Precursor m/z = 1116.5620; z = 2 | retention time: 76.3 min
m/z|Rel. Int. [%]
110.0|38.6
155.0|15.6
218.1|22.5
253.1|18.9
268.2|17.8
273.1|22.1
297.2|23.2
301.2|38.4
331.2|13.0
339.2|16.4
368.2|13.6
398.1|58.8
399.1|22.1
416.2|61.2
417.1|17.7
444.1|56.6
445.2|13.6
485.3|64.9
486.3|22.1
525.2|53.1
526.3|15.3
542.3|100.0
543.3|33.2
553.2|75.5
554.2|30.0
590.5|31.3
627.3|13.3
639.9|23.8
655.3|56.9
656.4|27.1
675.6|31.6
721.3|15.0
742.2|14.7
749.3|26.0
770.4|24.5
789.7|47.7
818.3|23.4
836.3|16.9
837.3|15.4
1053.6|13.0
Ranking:
* HYDHPVSPMDVALDIGPGLAK | 99%
PTMs: none
Monoisotopic mass: 2231.1045 Da
Matched intensity: 67%
Backbone bonds with an ion: 13 of 20
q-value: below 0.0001
Observed mass: 2231.109 Da
Residues whose order the peaks leave open: H1-Y2, P5-V6, P8-D10, A12-L13, P17-G18, A20-K21
What each peak is: 218.1 -> y2, 331.2 -> y3, 485.3 -> y5, 542.3 -> y6, 655.3 -> y7, 770.4 -> y8, 1053.6 -> y11, 301.2 -> b2, 416.2 -> b3, 553.2 -> b4, 749.3 -> b6, 836.3 -> b7, 590.5 -> b10^2, 639.9 -> b11^2, 398.1 -> b3-18, 818.3 -> b7-18, 273.1 -> a2, 721.3 -> a6, 399.1 -> b3-18+i, 417.1 -> b3+i, 486.3 -> y5+i, 543.3 -> y6+i, 554.2 -> b4+i, 656.4 -> y7+i

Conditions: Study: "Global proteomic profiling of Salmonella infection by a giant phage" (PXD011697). The specimen is from Salmonella phage SPN3US. The sample: material: cells; medium: M9CA medium with glucose. The digesting enzyme was trypsin. Spectrometer: Orbitrap Fusion Lumos. Expect fragment mass errors of up to 0.5 m/z.